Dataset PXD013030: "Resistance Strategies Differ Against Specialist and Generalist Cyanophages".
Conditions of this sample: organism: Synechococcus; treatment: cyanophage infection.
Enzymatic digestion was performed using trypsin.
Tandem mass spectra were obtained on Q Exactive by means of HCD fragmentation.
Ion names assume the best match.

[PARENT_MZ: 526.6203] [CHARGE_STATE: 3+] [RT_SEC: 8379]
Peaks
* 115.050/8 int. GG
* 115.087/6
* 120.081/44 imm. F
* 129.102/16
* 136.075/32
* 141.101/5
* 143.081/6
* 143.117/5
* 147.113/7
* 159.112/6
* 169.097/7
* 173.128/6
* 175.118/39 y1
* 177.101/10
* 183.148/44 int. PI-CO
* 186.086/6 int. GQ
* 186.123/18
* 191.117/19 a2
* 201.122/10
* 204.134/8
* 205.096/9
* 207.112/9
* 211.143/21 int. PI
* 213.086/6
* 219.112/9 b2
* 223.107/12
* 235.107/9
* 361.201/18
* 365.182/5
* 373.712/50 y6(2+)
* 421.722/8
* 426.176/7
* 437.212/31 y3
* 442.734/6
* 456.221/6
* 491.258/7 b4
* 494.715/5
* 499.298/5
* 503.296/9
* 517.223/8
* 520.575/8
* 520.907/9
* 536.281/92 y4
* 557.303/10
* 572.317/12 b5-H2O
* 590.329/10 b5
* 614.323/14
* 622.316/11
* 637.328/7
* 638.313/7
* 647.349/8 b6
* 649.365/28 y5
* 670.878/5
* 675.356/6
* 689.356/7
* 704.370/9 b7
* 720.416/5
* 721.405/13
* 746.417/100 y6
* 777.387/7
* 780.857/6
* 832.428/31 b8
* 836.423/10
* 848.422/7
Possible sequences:
* AFK[Carbamidomethyl]SVGGQPIVFDR	0.60
* [Carbamidomethyl]-AFKSVGGQPIVFDR	0.10